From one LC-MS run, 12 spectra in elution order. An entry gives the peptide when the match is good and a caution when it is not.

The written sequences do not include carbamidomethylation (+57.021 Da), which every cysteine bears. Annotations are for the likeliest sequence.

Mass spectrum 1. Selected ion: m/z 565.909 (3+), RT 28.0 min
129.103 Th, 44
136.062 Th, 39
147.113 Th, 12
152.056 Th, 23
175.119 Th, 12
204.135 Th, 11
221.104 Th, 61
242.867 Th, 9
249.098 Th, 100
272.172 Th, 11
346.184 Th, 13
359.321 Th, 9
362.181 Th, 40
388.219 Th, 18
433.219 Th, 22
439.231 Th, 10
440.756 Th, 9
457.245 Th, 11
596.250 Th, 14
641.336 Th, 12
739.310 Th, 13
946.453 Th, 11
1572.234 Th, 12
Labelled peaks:
  147.113 y1 +K
  204.135 y2 +G
  388.219 y4 +PS
  739.310 y7 +PSS[+79.9663]
  249.098 b2 +[-17.0265]-QH
  362.181 b3 +L
  433.219 b4 +A
  129.103 y1-H2O
  457.245 y5-H3PO4
  221.104 a2
Peptide: [-17.0265]-QHLASGGDHAPSS[+79.9663]PSGK (prob. 85%); alternatively [-17.0265]-QHLASGGDHAPS[+79.9663]SPSGK (prob. 15%)
The fragments leave the site open.
Intensity explained: 65%
From protein: Structure-specific endonuclease subunit MUS81 (Mus81, Q91ZJ0)
Position in protein: 83-99

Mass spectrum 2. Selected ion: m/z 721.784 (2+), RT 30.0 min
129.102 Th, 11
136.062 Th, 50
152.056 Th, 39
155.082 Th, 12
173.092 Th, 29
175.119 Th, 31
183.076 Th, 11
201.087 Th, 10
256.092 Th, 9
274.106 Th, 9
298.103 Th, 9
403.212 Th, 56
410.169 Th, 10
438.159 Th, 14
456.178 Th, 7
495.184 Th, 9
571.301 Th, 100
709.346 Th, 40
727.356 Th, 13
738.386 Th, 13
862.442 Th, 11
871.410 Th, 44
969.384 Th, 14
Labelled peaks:
  175.119 y1 +R
  403.212 y3 +PM
  571.301 y5 +PA
  969.384 y9
  201.087 b2 +EA
  727.356 y7-H3PO4
  871.410 y9-H3PO4
  183.076 b2-H2O
  298.103 b3-H2O
  173.092 a2
Peptide: EADGTGSSS[+79.9663]PAPMR (prob. 65%); alternatively EADGTGSS[+79.9663]SPAPMR (prob. 20%)
The fragments leave the site open.
From protein: Coiled-coil domain-containing protein 88B (Ccdc88b, Q4QRL3)
Position in protein: 1367-1380

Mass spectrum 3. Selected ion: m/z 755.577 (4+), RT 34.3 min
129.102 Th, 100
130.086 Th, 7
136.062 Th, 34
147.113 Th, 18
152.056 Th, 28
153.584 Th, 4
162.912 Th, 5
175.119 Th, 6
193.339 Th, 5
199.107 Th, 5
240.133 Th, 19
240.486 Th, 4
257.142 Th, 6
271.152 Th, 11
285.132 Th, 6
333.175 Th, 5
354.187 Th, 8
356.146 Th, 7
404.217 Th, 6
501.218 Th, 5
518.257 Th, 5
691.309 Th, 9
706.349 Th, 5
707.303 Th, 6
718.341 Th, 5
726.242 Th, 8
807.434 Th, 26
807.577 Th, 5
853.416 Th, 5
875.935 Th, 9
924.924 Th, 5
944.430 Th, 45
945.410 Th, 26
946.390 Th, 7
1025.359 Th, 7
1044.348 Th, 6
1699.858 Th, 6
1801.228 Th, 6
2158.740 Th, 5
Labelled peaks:
  147.113 y1 +K
  333.175 y3 +GE
  404.217 y4 +A
  518.257 y5 +N
  718.341 y7 +EA
  944.430 y9 +PE
  924.924 y16²⁺
  271.152 b2 +RN
  726.242 b5 +T[+79.9663]CN
  129.102 y1-H2O
  130.086 y1-NH3
  875.935 y16-H3PO4²⁺
  354.187 b3-H3PO4
  1025.359 b8-H2O
  356.146 PEE internal
Peptide: RNT[+79.9663]CNSTEKPEELVRT[+79.9663]PEEANAGEK (prob. 60%); alternatively RNTCNS[+79.9663]TEKPEELVRT[+79.9663]PEEANAGEK (prob. 15%)
The fragments leave the site open.

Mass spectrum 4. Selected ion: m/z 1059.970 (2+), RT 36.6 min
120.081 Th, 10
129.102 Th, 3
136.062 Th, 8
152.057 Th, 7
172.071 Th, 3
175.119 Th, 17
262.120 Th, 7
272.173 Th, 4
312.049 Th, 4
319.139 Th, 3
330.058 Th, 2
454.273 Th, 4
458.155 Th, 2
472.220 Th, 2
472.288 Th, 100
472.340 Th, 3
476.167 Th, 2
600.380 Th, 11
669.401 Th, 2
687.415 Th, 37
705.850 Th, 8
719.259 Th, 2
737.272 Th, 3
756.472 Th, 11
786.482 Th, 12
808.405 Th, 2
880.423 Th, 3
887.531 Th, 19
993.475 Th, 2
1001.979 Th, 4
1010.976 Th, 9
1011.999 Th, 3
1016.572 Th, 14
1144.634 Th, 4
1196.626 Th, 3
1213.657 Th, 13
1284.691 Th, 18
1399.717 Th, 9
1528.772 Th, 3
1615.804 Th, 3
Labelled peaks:
  175.119 y1 +R
  472.288 y4 +PSL
  600.380 y5 +K
  687.415 y6 +S
  786.482 y7 +V
  887.531 y8 +T
  1016.572 y9 +E
  1144.634 y10 +Q
  262.120 b2 +FN
  319.139 b3 +G
  737.272 b7
  454.273 y4-H2O
  669.401 y6-H2O
  1213.657 y11-H3PO4
  1284.691 y12-H3PO4
  1399.717 y13-H3PO4
  1528.772 y14-H3PO4
  1615.804 y15-H3PO4
  808.405 y15-H3PO4²⁺
  880.423 y17-H3PO4²⁺
  719.259 b7-H2O
  1010.976 parent-H3PO4²⁺
  172.071 NG internal
  120.081 immonium F
Peptide: FNGSSEDAS[+79.9663]QETVSKPSLR (prob. 99%)
Intensity explained: 82%
From protein: DNA replication licensing factor MCM6 (Mcm6, P97311)
Position in protein: 696-714

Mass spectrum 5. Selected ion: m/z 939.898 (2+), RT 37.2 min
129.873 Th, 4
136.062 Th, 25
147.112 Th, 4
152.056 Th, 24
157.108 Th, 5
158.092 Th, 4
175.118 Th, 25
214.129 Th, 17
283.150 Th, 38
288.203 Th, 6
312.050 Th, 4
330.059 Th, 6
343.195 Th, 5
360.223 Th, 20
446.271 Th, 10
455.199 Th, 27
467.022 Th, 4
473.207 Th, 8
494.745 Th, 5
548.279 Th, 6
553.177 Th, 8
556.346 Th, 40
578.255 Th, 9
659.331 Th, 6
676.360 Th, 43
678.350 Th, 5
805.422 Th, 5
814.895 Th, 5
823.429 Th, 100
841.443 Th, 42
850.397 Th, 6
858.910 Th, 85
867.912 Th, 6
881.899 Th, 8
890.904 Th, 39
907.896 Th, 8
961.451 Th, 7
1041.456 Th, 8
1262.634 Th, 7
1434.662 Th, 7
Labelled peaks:
  175.118 y1 +R
  288.203 y2 +I
  446.271 y4 +AS
  676.360 y6 +TE
  214.129 b2 +RG
  553.177 b5 +S[+79.9663]GD
  157.108 y1-H2O
  158.092 y1-NH3
  659.331 y6-NH3
  961.451 y9-CH4SO
  1434.662 y14-CH4SO
  283.150 b3-H3PO4
  455.199 b5-H3PO4
  890.904 parent-H3PO4²⁺
  907.896 parent-CH4SO²⁺
Peptide: RGS[+79.9663]GDTSISM[+15.9949]DTEASIR (prob. 85%)
Intensity explained: 36%
From protein: Leucine-rich repeat flightless-interacting protein 1 (Lrrfip1, Q3UZ39)
Position in protein: 86-102

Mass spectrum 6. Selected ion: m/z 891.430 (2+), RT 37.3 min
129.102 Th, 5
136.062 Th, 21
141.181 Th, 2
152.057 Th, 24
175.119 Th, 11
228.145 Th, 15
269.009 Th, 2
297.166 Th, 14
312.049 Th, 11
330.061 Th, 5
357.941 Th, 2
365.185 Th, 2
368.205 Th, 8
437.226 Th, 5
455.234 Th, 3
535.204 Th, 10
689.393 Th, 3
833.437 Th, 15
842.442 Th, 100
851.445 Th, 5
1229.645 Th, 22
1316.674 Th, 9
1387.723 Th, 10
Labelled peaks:
  175.119 y1 +R
  689.393 y7
  1229.645 y12
  1316.674 y13 +S
  1387.723 y14 +A
  228.145 b2 +RA
  297.166 b3-H3PO4
  368.205 b4-H3PO4
  455.234 b5-H3PO4
  535.204 b5-H2O
  842.442 parent-H3PO4²⁺
Peptide: RAS[+79.9663]ASPSQVEVSAVASR (prob. 90%)
Intensity explained: 67%
From protein: Solute carrier organic anion transporter family member 4C1 (Slco4c1, Q8BGD4)
Position in protein: 22-38

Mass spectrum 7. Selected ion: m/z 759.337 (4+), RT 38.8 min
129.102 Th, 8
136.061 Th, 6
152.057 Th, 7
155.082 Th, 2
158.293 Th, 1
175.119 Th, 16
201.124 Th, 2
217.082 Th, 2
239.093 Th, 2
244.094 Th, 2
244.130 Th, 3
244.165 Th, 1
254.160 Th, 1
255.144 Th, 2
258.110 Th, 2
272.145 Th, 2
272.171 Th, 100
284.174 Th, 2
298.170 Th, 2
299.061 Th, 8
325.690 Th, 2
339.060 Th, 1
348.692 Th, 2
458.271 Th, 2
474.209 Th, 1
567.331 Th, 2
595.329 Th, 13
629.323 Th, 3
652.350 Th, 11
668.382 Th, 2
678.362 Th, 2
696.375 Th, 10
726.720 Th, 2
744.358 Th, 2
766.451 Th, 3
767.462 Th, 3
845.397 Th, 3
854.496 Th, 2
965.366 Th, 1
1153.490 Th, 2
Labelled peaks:
  175.119 y1 +R
  272.171 y2 +P
  629.323 y5 +IED
  744.358 y6 +D
  845.397 y7 +T
  458.271 b4
  595.329 b5 +H
  298.170 b5²⁺
  696.375 b6 +T
  348.692 b6²⁺
  254.160 y2-H2O
  255.144 y2-NH3
  678.362 b6-H2O
  567.331 a5
  668.382 a6
  155.082 PG internal
  217.082 TD internal
  244.094 EN internal
Peptide: RLTSHTPGLDDEKEAS[+79.9663]ENETDIEDPR (prob. 85%)
Intensity explained: 70%
From protein: Nesprin-2 (Syne2, Q6ZWQ0)
Position in protein: 6333-6358

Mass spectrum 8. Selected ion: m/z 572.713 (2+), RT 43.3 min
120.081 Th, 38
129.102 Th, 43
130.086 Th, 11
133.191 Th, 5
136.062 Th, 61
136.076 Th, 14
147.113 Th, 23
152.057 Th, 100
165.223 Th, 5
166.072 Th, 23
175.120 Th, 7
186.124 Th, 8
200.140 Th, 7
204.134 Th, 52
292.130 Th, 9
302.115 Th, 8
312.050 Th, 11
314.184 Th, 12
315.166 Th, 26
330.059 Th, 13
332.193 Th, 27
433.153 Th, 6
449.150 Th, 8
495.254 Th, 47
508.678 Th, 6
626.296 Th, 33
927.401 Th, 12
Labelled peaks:
  147.113 y1 +K
  204.134 y2 +G
  332.193 y3 +Q
  495.254 y4 +Y
  626.296 y5 +M
  129.102 y1-H2O
  130.086 y1-NH3
  186.124 y2-H2O
  314.184 y3-H2O
  315.166 y3-NH3
  292.130 YQ internal
  120.081 immonium F
  136.076 immonium Y
Peptide: M[+15.9949]S[+79.9663]GFMYQGK (prob. 98%)
Intensity explained: 56%
From protein: Rho guanine nucleotide exchange factor 6 (Arhgef6, Q8K4I3)
Position in protein: 486-494

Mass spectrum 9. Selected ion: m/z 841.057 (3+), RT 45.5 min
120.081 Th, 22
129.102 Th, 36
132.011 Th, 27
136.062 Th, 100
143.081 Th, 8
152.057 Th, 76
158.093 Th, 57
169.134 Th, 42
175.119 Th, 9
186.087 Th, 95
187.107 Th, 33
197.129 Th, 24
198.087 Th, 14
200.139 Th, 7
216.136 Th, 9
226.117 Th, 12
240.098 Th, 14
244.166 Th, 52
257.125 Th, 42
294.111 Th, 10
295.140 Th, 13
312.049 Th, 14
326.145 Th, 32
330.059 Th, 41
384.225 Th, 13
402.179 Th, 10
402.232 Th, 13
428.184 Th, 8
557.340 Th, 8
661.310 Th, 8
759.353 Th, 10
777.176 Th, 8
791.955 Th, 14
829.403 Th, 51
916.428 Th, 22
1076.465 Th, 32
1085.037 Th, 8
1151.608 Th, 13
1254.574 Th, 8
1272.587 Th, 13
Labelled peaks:
  244.166 y2 +PK
  402.232 y4 +GT
  661.310 y7 +GSD
  829.403 y9 +PA
  916.428 y10 +S
  1076.465 y11 +C
  1272.587 y13 +PV
  186.087 b2 +NA
  257.125 b3 +A
  129.102 y1-H2O
  384.225 y4-H2O
  1254.574 y13-H2O
  240.098 b3-NH3
  326.145 b4-H2O
  1151.608 b11-H3PO4
  158.093 a2
  143.081 AA internal
  169.134 PV-CO internal
  197.129 PV internal
  226.117 PQ internal
  759.353 PLRS[+79.9663]PQ internal
  120.081 immonium F
Peptide: NAASFPLRS[+79.9663]PQPVCSPAGSDGTPK (prob. 80%); alternatively NAAS[+79.9663]FPLRSPQPVCSPAGSDGTPK (prob. 10%)
The fragments leave the site open.
From protein: Nipped-B-like protein (Nipbl, Q6KCD5)
Position in protein: 266-289

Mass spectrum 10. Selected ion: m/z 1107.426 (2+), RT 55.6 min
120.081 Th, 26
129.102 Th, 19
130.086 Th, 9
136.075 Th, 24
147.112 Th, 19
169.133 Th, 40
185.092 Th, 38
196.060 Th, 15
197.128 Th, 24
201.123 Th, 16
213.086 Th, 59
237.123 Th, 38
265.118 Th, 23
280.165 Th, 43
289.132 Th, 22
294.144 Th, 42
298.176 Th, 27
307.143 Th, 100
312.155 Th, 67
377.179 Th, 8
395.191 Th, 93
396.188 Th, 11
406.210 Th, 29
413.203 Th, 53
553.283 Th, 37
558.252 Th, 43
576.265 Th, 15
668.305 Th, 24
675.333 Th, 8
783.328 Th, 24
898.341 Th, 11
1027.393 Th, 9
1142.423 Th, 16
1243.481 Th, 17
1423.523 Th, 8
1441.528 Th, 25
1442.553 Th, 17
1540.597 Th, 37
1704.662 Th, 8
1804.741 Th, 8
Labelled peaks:
  147.112 y1 +K
  307.143 y2 +C
  406.210 y3 +V
  553.283 y4 +F
  668.305 y5 +D
  783.328 y6 +D
  1027.393 y8 +ED
  1142.423 y9 +D
  1243.481 y10 +T
  213.086 b2 +DP
  312.155 b3 +V
  413.203 b4 +T
  576.265 b5 +Y
  675.333 b6 +V
  129.102 y1-H2O
  130.086 y1-NH3
  289.132 y2-H2O
  1441.528 y12-H3PO4
  1540.597 y13-H3PO4
  294.144 b3-H2O
  395.191 b4-H2O
  558.252 b5-H2O
  185.092 a2
  169.133 PV-CO internal
  197.128 PV internal
  201.123 VT internal
  237.123 TY-CO internal
  265.118 TY internal
  280.165 PVT-H2O internal
  298.176 PVT internal
  120.081 immonium F
  136.075 immonium Y
Peptide: DPVTYVS[+79.9663]ETDEDDDFVCK (prob. 99%)
Intensity explained: 92%
From protein: Replication factor C subunit 1 (Rfc1, P35601)
Position in protein: 101-118

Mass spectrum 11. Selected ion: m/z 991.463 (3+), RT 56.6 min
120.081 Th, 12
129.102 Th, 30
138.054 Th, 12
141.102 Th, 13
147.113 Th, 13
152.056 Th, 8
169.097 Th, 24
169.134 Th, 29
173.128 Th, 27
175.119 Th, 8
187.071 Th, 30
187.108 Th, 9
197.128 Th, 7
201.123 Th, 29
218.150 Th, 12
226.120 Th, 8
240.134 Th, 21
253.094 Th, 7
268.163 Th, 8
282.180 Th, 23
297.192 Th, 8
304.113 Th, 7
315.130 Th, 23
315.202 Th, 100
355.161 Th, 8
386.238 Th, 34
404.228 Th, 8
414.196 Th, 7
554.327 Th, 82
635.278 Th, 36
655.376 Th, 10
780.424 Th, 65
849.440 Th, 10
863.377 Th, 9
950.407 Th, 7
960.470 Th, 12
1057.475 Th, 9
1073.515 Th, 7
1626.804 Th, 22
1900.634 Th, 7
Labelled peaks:
  147.113 y1 +K
  218.150 y2 +A
  315.202 y3 +P
  386.238 y4 +A
  554.327 y6 +PA
  780.424 y8 +PE
  201.123 b2 +LS
  129.102 y1-H2O
  297.192 y3-H2O
  849.440 y9-H3PO4
  1057.475 y10-H2O
  1626.804 y15-H3PO4
  282.180 b3-H2O
  173.128 a2
  141.102 PA-CO internal
  169.097 PA internal
  187.071 GE internal
  187.108 SV internal
  226.120 QP internal
  240.134 PAA internal
  253.094 HD internal
  315.130 GEQ internal
  355.161 EQP internal
  414.196 VGEQ internal
  635.278 PDVAHD internal
  120.081 immonium F
Peptide: LSVGEQPDVAHDPYEFLQS[+79.9663]PEPAAPAK (prob. 90%)
Intensity explained: 82%
From protein: Bromodomain-containing protein 9 (Brd9, Q3UQU0)
Position in protein: 569-595

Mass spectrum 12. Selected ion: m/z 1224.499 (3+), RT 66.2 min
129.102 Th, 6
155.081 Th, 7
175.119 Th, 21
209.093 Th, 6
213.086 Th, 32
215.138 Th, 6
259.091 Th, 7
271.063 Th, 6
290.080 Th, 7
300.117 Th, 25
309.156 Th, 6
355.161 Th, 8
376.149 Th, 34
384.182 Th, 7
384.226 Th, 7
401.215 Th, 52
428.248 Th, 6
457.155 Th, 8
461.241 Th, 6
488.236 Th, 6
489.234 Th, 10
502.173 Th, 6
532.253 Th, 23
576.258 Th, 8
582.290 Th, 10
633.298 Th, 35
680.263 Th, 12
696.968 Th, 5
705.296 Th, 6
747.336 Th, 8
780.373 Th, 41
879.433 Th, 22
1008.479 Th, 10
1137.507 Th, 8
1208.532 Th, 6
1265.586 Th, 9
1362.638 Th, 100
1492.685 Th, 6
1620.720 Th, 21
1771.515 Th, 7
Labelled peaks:
  175.119 y1 +R
  401.215 y3 +PE
  532.253 y4 +M
  633.298 y5 +T
  780.373 y6 +F
  879.433 y7 +V
  1008.479 y8 +E
  1137.507 y9 +E
  1265.586 y11 +GA
  1362.638 y12 +P
  1620.720 y14 +EE
  384.182 y3-NH3
  384.226 b4-H3PO4
  680.263 b6-H2O
  155.081 PG internal
  213.086 PD internal
  259.091 EE internal
  355.161 EPGA internal
  376.149 PDY internal
  457.155 PEDD internal
  489.234 PDYI internal
Peptide: SVS[+79.9663]KSEPEDDIES[+79.9663]PDYIEEPGAEEVFTMPER (prob. 25%); alternatively S[+79.9663]VSKSEPEDDIES[+79.9663]PDYIEEPGAEEVFTMPER (prob. 20%); alternatively SVSKS[+79.9663]EPEDDIES[+79.9663]PDYIEEPGAEEVFTMPER (prob. 15%); alternatively SVS[+79.9663]KS[+79.9663]EPEDDIESPDYIEEPGAEEVFTMPER (prob. 10%)
The fragments leave the site open.

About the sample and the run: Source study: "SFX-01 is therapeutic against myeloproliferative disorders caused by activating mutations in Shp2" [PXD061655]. Sampled organism(s): Mus musculus. CD11b+ bone marrow cells lysed in 8 M urea with phosphatase inhibitors; 110 µg protein trypsin-digested; desalting and TiO2 phosphopeptide enrichment on AssayMAP Bravo; nanoLC (60 min gradient) on Q Exactive Plus, data-dependent top15. Conditions of this sample: material: CD11b+ myeloid bone marrow cells; genotype: Ptpn11 D61G heterozygous; time: 2 h; medium: serum-free medium; extract: TiO2-enriched phosphopeptides. Peptides were generated by digestion with trypsin.